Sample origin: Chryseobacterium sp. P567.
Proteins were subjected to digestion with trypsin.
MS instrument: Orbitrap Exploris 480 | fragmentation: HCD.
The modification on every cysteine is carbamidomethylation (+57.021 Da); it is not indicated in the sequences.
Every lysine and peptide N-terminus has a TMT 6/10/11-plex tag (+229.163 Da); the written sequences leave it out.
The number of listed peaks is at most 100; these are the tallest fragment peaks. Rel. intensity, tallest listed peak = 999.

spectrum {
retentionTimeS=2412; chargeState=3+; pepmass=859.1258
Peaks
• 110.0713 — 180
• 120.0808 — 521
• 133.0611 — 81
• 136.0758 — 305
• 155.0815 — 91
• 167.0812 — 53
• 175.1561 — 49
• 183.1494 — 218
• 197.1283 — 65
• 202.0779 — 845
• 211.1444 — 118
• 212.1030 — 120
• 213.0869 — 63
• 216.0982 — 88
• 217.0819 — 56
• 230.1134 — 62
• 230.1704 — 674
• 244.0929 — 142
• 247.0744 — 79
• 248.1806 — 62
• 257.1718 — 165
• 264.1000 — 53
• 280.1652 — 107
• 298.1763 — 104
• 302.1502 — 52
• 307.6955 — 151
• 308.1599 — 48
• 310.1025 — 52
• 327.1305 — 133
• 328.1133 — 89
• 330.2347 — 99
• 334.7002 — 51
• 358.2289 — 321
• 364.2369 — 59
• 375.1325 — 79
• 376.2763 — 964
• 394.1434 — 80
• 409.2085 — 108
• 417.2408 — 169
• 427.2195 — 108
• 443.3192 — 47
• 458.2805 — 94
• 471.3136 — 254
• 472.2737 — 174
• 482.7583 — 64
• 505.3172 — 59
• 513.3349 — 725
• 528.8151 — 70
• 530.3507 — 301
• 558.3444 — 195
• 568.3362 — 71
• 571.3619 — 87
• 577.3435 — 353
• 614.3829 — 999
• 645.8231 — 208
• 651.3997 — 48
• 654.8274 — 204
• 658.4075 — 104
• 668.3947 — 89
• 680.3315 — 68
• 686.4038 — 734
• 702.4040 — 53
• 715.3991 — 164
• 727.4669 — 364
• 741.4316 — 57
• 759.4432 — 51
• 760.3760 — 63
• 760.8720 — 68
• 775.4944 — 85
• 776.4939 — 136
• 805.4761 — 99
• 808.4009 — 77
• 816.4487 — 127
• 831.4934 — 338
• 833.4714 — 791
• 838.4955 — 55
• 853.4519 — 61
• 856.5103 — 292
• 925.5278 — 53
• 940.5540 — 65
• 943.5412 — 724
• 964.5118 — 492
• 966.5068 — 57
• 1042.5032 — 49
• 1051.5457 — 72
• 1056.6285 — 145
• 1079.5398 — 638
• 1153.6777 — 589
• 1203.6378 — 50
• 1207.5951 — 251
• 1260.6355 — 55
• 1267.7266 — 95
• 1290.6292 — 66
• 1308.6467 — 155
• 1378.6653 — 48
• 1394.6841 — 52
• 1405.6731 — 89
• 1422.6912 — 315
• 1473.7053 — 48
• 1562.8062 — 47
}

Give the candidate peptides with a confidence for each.
QLSQFMDQTNPLSEITHK
Est. probability: 99%

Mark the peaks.
y1 = 376.28, y2 = 513.33, y2^2 = 257.17, y3 = 614.38, y3^2 = 307.70, y4 = 727.47, y4^2 = 364.24, y5 = 856.51, y6 = 943.54, y6^2 = 472.27, y7 = 1056.63, y7^2 = 528.82, y8 = 1153.68, y8^2 = 577.34, y9 = 1267.73, b1 = 358.23, b2 = 471.31, b3 = 558.34, b4 = 686.40, b5 = 833.47, b6 = 964.51, b7 = 1079.54, b8 = 1207.60, b9 = 1308.65, b10 = 1422.69, y5-18 = 838.50, y6-18 = 925.53, y8-18^2 = 568.34, b4-18 = 668.39, b5-17 = 816.45, b9-18 = 1290.63, b10-17 = 1405.67, a1 = 330.23, a2 = 443.32, a3 = 530.35, a4 = 658.41, a5 = 805.48, a7 = 1051.55, parent-17^3 = 853.45, int PL-28 = 183.15, int PL = 211.14, int NP = 212.10, int SQ = 216.10, int SE = 217.08, int QT = 230.11, int DQ = 244.09, int MD = 247.07, int PLS-18 = 280.17, int PLS = 298.18, int MDQ = 375.13, int FMD = 394.14, int PLSE = 427.22, immonium H = 110.07, immonium F = 120.08, cleaved tag = 230.17

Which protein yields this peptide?
DNA-directed RNA polymerase subunit beta (rpoB, A0A1Z3W4T4, Chryseobacterium indologenes), residues 473 to 490 (shared; other genes: 1).